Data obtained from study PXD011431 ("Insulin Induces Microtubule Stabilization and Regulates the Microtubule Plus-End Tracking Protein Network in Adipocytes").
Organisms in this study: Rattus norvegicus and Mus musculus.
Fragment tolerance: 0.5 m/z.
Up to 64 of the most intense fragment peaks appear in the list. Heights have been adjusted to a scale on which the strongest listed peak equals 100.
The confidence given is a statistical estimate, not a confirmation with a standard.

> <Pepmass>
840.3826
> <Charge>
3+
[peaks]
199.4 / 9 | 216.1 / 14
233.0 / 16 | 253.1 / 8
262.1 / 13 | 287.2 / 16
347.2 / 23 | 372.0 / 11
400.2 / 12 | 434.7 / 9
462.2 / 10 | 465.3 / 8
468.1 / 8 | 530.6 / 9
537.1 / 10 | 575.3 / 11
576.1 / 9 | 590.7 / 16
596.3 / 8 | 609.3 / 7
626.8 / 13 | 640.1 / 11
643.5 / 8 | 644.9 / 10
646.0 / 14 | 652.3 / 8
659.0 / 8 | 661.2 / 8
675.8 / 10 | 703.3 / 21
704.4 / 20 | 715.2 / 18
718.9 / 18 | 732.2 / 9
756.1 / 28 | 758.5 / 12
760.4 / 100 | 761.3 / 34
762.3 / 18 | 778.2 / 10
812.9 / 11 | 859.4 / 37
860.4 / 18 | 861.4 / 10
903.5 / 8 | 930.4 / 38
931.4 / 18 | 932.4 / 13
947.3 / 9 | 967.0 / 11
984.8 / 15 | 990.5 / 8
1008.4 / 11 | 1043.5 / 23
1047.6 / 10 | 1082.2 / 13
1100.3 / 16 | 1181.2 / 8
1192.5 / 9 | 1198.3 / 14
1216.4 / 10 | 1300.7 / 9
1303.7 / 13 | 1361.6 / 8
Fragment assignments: 347.2 = y3 | 462.2 = y4 | 575.3 = y5 | 703.3 = y7 | 760.4 = y8 | 859.4 = y9 | 930.4 = y10 | 1043.5 = y11 | 1303.7 = y13 | 652.3 = y13 2+ | 216.1 = b2 | 287.2 = b3 | 400.2 = b4 | 661.2 = b7 | 1216.4 = b12 | 761.3 = y8 iso1 | 860.4 = y9 iso1 | 931.4 = y10 iso1
Top candidate: SQALSSSSDEGS[Phospho]PYLAVGGALDATR (0.55) / SQALS[Phospho]SSSDEGSPYLAVGGALDATR (0.10) / SQALSS[Phospho]SSDEGSPYLAVGGALDATR (0.10) / SQALSSSS[Phospho]DEGSPYLAVGGALDATR (0.10)
The fragments leave the site open.